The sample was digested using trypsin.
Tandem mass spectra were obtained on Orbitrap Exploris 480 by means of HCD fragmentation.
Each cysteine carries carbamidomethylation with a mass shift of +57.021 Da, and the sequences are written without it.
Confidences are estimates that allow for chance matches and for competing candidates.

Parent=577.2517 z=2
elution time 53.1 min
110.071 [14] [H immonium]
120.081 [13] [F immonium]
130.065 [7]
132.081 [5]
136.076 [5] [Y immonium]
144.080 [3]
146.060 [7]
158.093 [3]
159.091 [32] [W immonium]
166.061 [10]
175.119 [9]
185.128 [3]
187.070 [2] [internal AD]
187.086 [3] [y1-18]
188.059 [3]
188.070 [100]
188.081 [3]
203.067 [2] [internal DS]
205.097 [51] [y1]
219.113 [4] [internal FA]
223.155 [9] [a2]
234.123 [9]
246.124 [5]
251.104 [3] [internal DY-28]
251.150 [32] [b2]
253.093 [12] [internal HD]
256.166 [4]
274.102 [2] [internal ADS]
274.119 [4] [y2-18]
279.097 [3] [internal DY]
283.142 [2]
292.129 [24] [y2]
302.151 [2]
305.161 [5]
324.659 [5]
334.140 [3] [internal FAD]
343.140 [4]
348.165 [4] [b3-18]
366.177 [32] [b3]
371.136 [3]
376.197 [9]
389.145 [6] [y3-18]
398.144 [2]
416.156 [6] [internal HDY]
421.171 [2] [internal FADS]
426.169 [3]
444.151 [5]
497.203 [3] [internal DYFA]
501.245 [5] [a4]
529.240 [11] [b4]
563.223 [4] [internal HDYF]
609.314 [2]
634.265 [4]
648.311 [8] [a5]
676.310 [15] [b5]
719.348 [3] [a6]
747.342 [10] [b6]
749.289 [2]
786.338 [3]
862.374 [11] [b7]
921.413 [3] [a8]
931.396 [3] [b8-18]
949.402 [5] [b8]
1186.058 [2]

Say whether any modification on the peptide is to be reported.
No reportable modification.

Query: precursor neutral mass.
1152.489 Da, from (m/z − 1.00728) × 2.

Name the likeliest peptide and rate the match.
LHDYFADSW
Certainty: confident

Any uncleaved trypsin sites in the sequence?
No.

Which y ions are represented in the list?
y1 and y2.